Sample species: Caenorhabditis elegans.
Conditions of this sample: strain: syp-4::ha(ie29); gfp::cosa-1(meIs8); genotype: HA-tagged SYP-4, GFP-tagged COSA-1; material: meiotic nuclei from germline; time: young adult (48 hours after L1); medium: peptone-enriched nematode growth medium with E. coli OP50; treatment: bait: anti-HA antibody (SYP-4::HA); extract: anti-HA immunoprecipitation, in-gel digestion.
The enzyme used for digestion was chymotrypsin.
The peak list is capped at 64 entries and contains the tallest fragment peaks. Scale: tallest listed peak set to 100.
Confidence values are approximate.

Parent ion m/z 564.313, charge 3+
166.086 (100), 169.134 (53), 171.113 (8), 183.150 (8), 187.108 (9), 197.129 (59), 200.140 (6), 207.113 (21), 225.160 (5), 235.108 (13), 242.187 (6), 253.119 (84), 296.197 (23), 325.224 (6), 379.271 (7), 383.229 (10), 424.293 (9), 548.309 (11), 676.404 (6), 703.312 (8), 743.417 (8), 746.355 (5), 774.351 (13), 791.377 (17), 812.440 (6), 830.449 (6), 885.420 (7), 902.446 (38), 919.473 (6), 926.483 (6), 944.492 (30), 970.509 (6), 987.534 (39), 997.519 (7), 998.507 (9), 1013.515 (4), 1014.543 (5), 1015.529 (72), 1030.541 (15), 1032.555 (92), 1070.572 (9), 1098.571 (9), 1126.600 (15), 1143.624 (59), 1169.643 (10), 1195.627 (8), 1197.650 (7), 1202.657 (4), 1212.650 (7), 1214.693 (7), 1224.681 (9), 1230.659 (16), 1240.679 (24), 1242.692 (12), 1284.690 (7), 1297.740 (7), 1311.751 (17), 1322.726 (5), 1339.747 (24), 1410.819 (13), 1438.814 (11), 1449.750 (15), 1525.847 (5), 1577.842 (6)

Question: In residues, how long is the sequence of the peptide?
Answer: The peptide has 16 residues.

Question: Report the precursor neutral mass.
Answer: M = (m/z − 1.00728) × 3 = 1689.917 Da.

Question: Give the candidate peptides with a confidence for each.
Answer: LKSRNSGSNAKPVVSF (confidence 0.99)

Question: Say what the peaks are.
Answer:
166.09 → y1
169.13 → int PV-CO
187.11 → int VS
197.13 → int PV
200.14 → int AK
225.16 → b2-NH3
235.11 → y2-H2O
242.19 → b2
253.12 → y2
296.20 → int PVV
325.22 → int KPV
383.23 → int PVVS
424.29 → int KPVV
548.31 → y5
676.40 → y6
743.42 → b7
812.44 → b8-H2O
830.45 → b8
926.48 → b9-H2O
944.49 → b9
987.53 → y10-H2O
997.52 → b10-H2O
998.51 → b10-NH3
1015.53 → b10
1126.60 → b11-NH3
1143.62 → b11
1240.68 → b12
1311.75 → a13
1322.73 → b13-NH3
1339.75 → b13
1410.82 → a14
1438.81 → b14
1449.75 → y14
1525.85 → b15
1577.84 → y15